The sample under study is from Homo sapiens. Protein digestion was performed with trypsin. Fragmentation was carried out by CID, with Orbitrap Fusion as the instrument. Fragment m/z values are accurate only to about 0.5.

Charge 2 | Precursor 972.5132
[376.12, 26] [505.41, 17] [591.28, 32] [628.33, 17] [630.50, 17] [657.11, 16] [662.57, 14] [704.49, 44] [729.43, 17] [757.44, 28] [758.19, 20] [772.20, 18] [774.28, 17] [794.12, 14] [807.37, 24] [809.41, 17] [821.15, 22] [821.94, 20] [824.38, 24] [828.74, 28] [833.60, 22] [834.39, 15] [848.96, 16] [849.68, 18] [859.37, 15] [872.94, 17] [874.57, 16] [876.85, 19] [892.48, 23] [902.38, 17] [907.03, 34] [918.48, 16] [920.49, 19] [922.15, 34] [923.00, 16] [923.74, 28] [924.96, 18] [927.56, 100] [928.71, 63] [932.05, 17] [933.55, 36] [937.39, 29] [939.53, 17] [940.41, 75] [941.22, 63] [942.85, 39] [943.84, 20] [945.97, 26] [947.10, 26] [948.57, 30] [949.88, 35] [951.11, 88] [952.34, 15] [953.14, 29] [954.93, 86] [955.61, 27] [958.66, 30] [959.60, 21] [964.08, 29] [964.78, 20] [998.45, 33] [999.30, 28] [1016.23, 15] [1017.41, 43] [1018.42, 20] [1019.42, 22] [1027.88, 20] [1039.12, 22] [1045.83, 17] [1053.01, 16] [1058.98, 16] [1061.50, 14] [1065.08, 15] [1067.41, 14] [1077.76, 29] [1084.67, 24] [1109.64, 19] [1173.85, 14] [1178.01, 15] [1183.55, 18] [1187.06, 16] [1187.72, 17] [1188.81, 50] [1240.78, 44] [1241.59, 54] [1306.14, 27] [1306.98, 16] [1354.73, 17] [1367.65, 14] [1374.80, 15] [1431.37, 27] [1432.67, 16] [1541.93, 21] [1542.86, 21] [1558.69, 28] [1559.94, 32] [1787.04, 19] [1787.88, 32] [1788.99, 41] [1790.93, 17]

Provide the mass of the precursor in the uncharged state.
1943.012 Da = 2 × (m/z − 1.00728).

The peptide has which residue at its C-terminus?
Arginine, symbol R.

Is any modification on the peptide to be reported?
Yes, the peptide has a TMT 6/10/11-plex tag on the N-terminus, acetylation on K7 and carbamidomethylation on C12.

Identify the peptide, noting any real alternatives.
(+229.16)-GVQGGEK(+42.01)ALEIC(+57.02)GAQR - confident

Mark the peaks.
591.28: y5, 628.33: b5, 704.49: y6, 729.43: a6, 757.44: b6, 833.60: y7, 927.56: b7, 928.71: b7 isotope, 998.45: b8, 1017.41: y9, 1018.42: y9 isotope, 1187.72: y10, 1240.78: b10, 1558.69: y14

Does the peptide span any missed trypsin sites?
Missed sites: 0.

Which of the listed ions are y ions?
y5, y6, y7, y9, y10 and y14.

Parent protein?
Testis-specific Y-encoded-like protein 1 (TSPYL1, Q9H0U9), residues 124 to 139.

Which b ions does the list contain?
b5, b6, b7, b8 and b10.